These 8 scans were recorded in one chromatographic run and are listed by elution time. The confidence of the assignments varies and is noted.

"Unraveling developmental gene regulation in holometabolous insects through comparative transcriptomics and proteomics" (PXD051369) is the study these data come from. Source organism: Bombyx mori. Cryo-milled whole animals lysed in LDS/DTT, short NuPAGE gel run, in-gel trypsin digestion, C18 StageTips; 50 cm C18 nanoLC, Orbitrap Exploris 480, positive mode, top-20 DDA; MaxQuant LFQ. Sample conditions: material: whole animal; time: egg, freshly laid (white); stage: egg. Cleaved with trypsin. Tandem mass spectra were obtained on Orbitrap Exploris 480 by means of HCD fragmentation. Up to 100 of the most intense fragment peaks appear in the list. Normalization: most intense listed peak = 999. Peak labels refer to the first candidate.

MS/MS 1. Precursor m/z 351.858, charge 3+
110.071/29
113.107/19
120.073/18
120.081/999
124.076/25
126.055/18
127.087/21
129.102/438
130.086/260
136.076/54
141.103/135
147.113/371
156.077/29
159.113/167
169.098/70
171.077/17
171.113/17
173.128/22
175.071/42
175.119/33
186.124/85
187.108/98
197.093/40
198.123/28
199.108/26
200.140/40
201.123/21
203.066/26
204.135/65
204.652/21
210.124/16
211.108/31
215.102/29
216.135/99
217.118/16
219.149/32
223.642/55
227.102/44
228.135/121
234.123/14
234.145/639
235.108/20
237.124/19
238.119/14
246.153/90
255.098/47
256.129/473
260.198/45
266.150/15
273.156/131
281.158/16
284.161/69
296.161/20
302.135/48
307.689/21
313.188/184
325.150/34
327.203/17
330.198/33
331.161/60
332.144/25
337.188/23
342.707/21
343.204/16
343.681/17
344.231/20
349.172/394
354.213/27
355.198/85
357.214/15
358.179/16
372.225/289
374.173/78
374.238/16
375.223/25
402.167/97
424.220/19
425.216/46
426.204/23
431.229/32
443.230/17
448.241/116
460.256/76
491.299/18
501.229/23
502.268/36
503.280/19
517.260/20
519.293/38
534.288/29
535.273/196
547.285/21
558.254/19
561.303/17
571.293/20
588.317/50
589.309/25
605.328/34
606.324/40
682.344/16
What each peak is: y1 = 147.113; y2 = 234.145; y3 = 349.172; y4 = 448.241; y5 = 535.273; y6 = 682.344; b2 = 273.156; b3 = 372.225; b4 = 519.293; b5 = 606.324; y1-H2O = 129.102; y1-NH3 = 130.086; y2-H2O = 216.135; y2-NH3 = 217.118; y3-H2O = 331.161; y3-NH3 = 332.144; y5-H2O = 517.260; b2-NH3 = 256.129; b3-H2O = 354.213; b3-NH3 = 355.198; b4-NH3 = 502.268; b5-H2O = 588.317; a3 = 344.231; a4 = 491.299; int SV-CO = 159.113; int SV-H2O = 169.098; int DS-CO = 175.071; int SV = 187.108; int DS = 203.066; int VD = 215.102; int FS = 235.108; int SVD = 302.135; immonium F = 120.081
Candidate peptides:
1. SK[+57.0215]VFSVDSK: toss-up, 60%
2. [+57.0215]-SKVFSVDSK: long shot, 10%

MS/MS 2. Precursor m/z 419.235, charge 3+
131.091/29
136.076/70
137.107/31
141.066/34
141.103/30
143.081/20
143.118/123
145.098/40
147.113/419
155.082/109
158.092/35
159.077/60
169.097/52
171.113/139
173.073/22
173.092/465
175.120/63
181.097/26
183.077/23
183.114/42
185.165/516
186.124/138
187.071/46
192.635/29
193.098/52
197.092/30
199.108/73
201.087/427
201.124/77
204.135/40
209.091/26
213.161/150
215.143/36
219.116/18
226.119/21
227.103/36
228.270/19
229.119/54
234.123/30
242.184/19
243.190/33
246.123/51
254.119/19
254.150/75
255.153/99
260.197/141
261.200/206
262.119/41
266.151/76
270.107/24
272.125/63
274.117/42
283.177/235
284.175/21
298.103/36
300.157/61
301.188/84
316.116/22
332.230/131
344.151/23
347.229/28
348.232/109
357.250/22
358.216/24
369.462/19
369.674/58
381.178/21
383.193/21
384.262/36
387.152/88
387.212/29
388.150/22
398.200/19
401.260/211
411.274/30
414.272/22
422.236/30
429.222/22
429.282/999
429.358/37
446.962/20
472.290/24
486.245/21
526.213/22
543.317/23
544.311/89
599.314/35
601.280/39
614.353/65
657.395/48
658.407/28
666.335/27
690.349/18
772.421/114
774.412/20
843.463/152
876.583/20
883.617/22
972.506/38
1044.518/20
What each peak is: y1 = 147.113; y2 = 332.230; y3 = 429.282; y3++ = 215.143; y4 = 544.311; y5 = 657.395; y6 = 772.421; y7 = 843.463; y7++ = 422.236; y8 = 972.506; b2 = 213.161; b6 = 599.314; y3-H2O = 411.274; a2 = 185.165; int AEA = 272.125; int EAD-H2O = 298.103; int VAE = 300.157; int EAD = 316.116; int AEAD = 387.152
Candidate peptides:
1. IVAEADIDPK[+57.0215]K: toss-up, 55%
2. IVAEADIDPKK[+57.0215]: long shot, 15%

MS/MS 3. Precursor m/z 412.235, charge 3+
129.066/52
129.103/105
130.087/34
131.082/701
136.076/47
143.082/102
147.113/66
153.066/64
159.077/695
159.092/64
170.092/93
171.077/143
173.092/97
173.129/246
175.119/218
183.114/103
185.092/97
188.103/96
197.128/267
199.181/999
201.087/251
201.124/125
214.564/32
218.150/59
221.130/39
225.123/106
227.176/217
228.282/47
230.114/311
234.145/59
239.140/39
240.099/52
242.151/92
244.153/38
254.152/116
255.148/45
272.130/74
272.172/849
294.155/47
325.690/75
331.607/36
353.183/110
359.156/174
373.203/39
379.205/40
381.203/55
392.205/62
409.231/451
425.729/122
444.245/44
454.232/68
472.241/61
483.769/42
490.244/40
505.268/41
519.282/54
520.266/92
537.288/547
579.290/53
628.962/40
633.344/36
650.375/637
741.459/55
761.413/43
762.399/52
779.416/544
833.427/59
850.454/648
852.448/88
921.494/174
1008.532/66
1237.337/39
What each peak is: y1 = 175.119; y2 = 272.172; y3 = 409.231; y4 = 537.288; y5 = 650.375; y5++ = 325.690; y6 = 779.416; y7 = 850.454; y7++ = 425.729; y8 = 921.494; y9 = 1008.532; b2 = 227.176; y2-NH3 = 255.148; y3-NH3 = 392.205; y4-H2O = 519.282; y4-NH3 = 520.266; y5-NH3 = 633.344; y6-H2O = 761.413; y6-NH3 = 762.399; y6-H2O++ = 381.203; y7-NH3 = 833.427; a2 = 199.181; int SA-CO = 131.082; int AA = 143.082; int SA = 159.077; int AE-CO = 173.092; int LS-CO = 173.129; int LS-H2O = 183.114; int AE = 201.087; int LS = 201.124; int SAA = 230.114; int LQ = 242.151; int SAAE = 359.156
Candidate peptides:
1. ILSAAELQHPR: near certain, 99%

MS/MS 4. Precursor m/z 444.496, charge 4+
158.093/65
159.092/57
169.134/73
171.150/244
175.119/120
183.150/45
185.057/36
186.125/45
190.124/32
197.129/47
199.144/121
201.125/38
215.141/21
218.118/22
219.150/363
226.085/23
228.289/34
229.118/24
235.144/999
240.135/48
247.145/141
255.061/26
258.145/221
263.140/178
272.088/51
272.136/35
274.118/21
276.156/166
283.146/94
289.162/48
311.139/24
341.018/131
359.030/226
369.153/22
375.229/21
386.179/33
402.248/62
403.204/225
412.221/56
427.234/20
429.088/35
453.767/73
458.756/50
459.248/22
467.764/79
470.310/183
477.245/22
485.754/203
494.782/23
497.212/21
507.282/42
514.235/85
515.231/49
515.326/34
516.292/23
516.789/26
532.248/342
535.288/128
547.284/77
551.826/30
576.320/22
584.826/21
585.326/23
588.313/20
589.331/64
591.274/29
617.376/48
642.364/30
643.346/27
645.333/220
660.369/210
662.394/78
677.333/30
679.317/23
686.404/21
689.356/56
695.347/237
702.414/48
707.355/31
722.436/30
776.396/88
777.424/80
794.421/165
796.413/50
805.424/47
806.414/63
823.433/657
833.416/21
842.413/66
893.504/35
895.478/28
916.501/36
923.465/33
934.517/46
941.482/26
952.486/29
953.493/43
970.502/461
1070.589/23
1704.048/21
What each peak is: y1 = 175.119; y2 = 289.162; y3 = 403.204; y4 = 532.248; y5 = 645.333; b5 = 686.404; b7 = 934.517; b7++ = 467.764; b8++ = 516.292; y1-NH3 = 158.093; y2-NH3 = 272.136; y3-NH3 = 386.179; y4-H2O = 514.235; y4-NH3 = 515.231; y7-H2O = 823.433; y7-H2O++ = 412.221; b7-H2O = 916.501; b7-H2O++ = 458.756; b7-NH3++ = 459.248; b8-H2O++ = 507.282; immonium W = 159.092; b8++ M+1 = 516.789
Candidate peptides:
1. K[+57.0215]VSWKFTPVLENNR: toss-up, 50%
2. [+57.0215]-KVSWKFTPVLENNR: long shot, 35%

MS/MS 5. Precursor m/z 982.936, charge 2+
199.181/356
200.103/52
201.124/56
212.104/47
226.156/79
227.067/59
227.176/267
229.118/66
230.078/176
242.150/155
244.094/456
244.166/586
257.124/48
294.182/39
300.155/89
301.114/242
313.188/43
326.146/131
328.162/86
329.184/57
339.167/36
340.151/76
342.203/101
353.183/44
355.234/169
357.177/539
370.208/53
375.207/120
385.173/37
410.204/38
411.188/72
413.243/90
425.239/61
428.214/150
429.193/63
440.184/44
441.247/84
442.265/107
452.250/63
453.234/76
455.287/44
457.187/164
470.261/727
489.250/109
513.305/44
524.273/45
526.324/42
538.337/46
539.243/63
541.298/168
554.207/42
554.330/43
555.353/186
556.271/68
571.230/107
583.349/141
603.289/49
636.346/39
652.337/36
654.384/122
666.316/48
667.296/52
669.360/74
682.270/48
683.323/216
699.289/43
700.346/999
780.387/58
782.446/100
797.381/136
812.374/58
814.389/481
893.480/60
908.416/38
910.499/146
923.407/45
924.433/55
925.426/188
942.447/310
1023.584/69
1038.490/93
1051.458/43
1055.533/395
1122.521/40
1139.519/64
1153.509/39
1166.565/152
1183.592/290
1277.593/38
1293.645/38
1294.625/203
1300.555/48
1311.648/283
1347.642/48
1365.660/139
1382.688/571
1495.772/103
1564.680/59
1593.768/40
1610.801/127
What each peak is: y2 = 294.182; y5 = 636.346; y9 = 1038.490; y10 = 1153.509; y11 = 1300.555; y13 = 1564.680; y16++ = 925.426; b2 = 230.078; b3 = 301.114
Candidate peptides:
1. NDAVTYFDSEGENIDFK as its M+1 isotope: toss-up, 45%

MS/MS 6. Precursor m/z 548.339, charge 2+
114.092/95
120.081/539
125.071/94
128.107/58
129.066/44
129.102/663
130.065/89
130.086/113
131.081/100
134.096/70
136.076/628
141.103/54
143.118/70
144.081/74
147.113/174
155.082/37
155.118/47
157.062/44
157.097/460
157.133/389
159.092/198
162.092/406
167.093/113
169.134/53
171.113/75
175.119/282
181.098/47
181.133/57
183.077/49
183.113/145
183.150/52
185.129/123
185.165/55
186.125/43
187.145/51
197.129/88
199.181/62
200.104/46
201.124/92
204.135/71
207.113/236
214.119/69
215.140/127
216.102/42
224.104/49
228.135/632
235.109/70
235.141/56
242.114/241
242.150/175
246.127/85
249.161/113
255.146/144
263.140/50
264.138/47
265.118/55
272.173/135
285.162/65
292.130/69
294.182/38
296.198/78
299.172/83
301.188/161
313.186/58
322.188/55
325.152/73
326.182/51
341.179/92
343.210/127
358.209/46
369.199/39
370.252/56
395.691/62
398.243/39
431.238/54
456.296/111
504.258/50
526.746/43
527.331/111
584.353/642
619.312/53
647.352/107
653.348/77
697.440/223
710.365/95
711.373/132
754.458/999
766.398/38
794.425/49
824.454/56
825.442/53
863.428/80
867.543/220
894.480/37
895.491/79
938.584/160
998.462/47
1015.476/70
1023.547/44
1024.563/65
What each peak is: y1 = 175.119; y2 = 272.173; y3 = 343.210; y4 = 456.296; y5 = 527.331; y6 = 584.353; y7 = 697.440; y8 = 754.458; y9 = 867.543; y10 = 938.584; b2 = 157.097; b3 = 228.135; b5 = 398.243; y2-NH3 = 255.146; y3-NH3 = 326.182; a2 = 129.102; int ALG = 242.150; int GLGA = 299.172; int GALA = 313.186
Candidate peptides:
1. GVALGLGALAPR as its M+1 isotope: near certain, 99%

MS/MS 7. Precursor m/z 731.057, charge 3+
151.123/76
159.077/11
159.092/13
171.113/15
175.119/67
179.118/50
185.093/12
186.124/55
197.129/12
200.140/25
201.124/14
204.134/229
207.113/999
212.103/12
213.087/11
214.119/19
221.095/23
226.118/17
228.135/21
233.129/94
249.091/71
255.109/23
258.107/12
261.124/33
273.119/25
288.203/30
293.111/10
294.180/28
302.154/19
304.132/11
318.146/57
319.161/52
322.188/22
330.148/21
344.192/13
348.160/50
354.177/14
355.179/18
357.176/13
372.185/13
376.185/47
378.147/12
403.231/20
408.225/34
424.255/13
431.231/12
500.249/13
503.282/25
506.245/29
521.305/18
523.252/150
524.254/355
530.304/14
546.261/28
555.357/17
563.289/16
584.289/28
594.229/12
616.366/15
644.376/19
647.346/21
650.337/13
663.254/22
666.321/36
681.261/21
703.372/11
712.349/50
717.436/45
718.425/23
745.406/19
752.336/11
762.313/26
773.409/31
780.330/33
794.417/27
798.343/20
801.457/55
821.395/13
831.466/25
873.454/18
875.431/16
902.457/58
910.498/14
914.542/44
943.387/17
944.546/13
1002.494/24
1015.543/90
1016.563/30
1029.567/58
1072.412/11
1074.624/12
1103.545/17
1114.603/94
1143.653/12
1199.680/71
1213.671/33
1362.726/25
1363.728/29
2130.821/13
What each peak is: y2 = 294.180; y3 = 408.225; y4 = 521.305; y6 = 717.436; y7 = 831.466; y8 = 944.546; y17++ = 1016.563; b2 = 159.077; b3 = 273.119; b4 = 372.185; b8 = 875.431; b3-H2O = 255.109; b4-H2O = 354.177; a4 = 344.192
Candidate peptides:
1. GTNVNLEFENKLNPVINFK as its M+1 isotope: very likely, 90%

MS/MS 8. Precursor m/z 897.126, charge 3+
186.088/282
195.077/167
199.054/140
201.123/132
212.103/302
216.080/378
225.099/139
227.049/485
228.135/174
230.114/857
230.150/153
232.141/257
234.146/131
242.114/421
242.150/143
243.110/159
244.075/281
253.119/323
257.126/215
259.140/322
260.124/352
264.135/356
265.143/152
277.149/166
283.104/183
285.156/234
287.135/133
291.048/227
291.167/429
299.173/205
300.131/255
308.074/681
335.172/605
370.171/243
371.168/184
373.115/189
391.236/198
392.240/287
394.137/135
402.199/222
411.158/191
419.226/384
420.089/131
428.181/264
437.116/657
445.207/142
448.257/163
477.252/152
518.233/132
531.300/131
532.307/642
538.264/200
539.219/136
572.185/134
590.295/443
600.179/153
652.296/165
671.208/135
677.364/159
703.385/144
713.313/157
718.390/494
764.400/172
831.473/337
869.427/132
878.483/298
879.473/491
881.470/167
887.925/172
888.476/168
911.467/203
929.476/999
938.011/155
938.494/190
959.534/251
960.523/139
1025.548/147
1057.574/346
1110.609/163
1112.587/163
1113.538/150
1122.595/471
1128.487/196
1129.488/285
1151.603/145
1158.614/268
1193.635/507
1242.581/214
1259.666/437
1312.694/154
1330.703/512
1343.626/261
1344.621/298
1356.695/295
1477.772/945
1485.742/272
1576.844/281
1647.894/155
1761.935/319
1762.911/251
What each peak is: y2 = 253.119; y5 = 590.295; y6 = 703.385; y8 = 929.476; y9 = 1057.574; y10 = 1158.614; y11 = 1259.666; y12 = 1330.703; y13 = 1477.772; y14 = 1576.844; y15 = 1647.894; y16 = 1761.935; y16++ = 881.470; y17++ = 938.011; y21++ = 1151.603; b3 = 260.124; b5 = 445.207; b11 = 1113.538; y8-H2O = 911.467; y12-H2O = 1312.694; b3-H2O = 242.114; b4-H2O = 370.171; b5-NH3 = 428.181; int NAV = 285.156; int TQG = 287.135; int INA = 299.173; int QGN = 300.131; int NQQ = 371.168; int PEIHSL = 677.364
Candidate peptides:
1. SATQGNQQINAVFATTKPEIHSLSF: near certain, 99%